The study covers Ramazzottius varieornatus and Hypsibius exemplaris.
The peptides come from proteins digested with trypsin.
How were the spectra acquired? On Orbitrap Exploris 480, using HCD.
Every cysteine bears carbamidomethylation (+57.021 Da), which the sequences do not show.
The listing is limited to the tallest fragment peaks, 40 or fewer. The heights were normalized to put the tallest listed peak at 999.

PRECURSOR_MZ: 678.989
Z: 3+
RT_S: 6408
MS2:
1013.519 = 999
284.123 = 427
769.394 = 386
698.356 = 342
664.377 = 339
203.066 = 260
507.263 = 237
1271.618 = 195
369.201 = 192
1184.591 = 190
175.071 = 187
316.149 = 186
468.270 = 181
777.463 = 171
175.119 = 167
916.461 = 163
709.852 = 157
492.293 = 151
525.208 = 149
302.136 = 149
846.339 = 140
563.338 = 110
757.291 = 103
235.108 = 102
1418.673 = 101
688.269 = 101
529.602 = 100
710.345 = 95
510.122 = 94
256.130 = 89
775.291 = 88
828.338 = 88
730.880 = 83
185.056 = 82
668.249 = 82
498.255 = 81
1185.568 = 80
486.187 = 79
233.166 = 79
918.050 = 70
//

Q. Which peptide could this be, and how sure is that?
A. DSVSDLFSGNPFATEVGHR
Confidence: 99%

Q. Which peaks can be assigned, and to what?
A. a_2 175.071, y_1 175.119, b_2-H2O 185.056, b_2 203.066, int FS 235.108, b_3-H2O 284.123, b_3 302.136, int SDL 316.149, y_3 369.201, y_4 468.270, b_5-H2O 486.187, y_9-H2O++ 498.255, y_9++ 507.263, y_6 698.356, y_13++ 709.852, y_7 769.394, y_8 916.461, y_9 1013.519, y_11 1184.591, y_12 1271.618, y_13 1418.673

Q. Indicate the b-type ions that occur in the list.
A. b2 and b3.

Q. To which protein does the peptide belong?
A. VHS domain-containing protein (RvY_04967-1, A0A1D1V040, Ramazzottius varieornatus), residues 11 to 29.

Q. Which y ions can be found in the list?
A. y1, y3, y4, y6, y7, y8, y9, y11, y12 and y13.

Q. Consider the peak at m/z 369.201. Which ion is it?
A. Peak m/z 369.201 -> y_3: the last 3 residues (GHR), charge 1+.